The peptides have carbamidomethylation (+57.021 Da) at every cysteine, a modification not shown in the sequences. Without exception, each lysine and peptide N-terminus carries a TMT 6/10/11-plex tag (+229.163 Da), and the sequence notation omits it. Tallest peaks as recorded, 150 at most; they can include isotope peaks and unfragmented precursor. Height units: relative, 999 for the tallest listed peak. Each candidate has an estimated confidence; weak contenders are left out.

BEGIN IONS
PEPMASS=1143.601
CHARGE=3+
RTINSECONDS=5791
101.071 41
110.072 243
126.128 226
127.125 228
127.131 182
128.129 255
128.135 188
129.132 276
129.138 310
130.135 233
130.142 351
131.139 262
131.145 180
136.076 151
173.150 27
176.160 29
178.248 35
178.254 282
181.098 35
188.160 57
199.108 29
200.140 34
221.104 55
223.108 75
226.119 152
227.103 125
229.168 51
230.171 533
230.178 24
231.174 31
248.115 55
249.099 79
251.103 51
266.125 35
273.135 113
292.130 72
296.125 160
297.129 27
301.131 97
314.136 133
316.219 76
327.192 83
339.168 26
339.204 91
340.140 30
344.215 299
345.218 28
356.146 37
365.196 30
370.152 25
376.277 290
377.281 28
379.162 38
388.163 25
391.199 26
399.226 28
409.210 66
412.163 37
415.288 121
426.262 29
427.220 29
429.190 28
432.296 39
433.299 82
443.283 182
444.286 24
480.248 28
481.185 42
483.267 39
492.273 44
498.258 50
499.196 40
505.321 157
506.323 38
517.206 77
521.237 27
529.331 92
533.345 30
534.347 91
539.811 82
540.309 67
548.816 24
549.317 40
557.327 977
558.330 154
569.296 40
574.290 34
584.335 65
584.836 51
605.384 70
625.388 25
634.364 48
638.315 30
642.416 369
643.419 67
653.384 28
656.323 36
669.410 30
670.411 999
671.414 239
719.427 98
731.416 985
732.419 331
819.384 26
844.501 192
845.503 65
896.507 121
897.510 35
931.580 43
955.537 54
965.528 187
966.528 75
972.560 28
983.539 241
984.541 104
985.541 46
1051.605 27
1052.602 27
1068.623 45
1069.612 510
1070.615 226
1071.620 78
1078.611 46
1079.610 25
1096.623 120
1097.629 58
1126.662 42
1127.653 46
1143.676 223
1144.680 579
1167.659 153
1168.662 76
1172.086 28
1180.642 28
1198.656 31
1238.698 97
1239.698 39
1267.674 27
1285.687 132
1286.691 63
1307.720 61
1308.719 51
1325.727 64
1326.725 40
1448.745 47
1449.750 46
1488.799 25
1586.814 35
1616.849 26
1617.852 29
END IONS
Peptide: NVNIPESIAASYQVQHYSEPQLPEEK
ID confidence: secure
Modifications: only the fixed ones; Molecular formula: C147[13C]8H240N36[15N]2O49; Theoretical neutral mass: 3427.7665 Da; From protein: NMT1/THI5 like domain protein (Dhaf_2659, B8FW73); Protein's organism: Desulfitobacterium hafniense; Neutral mass: 3427.781 Da
Annotated peaks: imm(Q) 101.071 | imm(H) 110.072 | tag reporter 126.128 | tag reporter 127.125 | tag reporter 127.131 | tag reporter 128.129 | tag reporter 128.135 | tag reporter 129.132 | tag reporter 129.138 | tag reporter 130.135 | tag reporter 130.142 | tag reporter 131.139 | tag reporter 131.145 | imm(Y) 136.076 | int. PE-CO 199.108 | int. SY-CO 223.108 | int. PQ 226.119 | int. PE 227.103 | cleaved tag 230.171 | cleaved tag M+1 231.174 | int. SY 251.103 | int. QH 266.125 | int. HY-CO 273.135 | int. YQ 292.130 | int. PES-H2O 296.125 | int. PES-H2O M+1 297.129 | int. HY 301.131 | int. PES 314.136 | a1 316.219 | int. PQL 339.204 | b1 344.215 | b1 M+1 345.218 | int. PEE 356.146 | int. VQH 365.196 | int. HYS-H2O 370.152 | y1 376.277 | y1 M+1 377.281 | int. SYQ 379.162 | int. HYS 388.163 | int. YQV 391.199 | a2 415.288 | int. IPES 427.220 | int. QHY 429.190 | b2 443.283 | b2 M+1 444.286 | int. PESIA 498.258 | y2 505.321 | y2 M+1 506.323 | int. HYSE 517.206 | a3 529.331 | b3 557.327 | b3 M+1 558.330 | int. PESIAA 569.296 | y3 634.364 | a4 642.416 | a4 M+1 643.419 | b4-NH3 653.384 | b4 670.411 | b4 M+1 671.414 | y4 731.416 | y4 M+1 732.419 | y5 844.501 | y5 M+1 845.503 | b6 896.507 | b6 M+1 897.510 | y6-NH3 955.537 | b7-H2O 965.528 | b7-H2O M+1 966.528 | y6 972.560 | b7 983.539 | b7 M+1 984.541 | b7 M+2 985.541 | y7-H2O 1051.605 | y7-H2O M+1 1052.602 | a8 1068.623 | y7 1069.612 | y7 M+1 1070.615 | y7 M+2 1071.620 | b8-H2O 1078.611 | b8-H2O M+1 1079.610 | b8 1096.623 | b8 M+1 1097.629 | b9 1167.659 | b9 M+1 1168.662 | b19-NH3²⁺ 1172.086 | y8-H2O 1180.642 | y8 1198.656 | b10 1238.698 | b10 M+1 1239.698 | y9-H2O 1267.674 | y9 1285.687 | y9 M+1 1286.691 | b11-H2O 1307.720 | b11-H2O M+1 1308.719 | b11 1325.727 | b11 M+1 1326.725 | y10 1448.745 | y10 M+1 1449.750 | b12 1488.799 | b13 1616.849 | b13 M+1 1617.852

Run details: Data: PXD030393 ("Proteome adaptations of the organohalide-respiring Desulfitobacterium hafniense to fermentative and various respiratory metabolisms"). Sample from Desulfitobacterium hafniense DCB-2. Sample details: strain: DCB-2; material: cells; extract: OFF-Gel peptide fraction; fraction: 01. The digestion used trypsin. Recorded with HCD fragmentation (instrument: Orbitrap Fusion Lumos).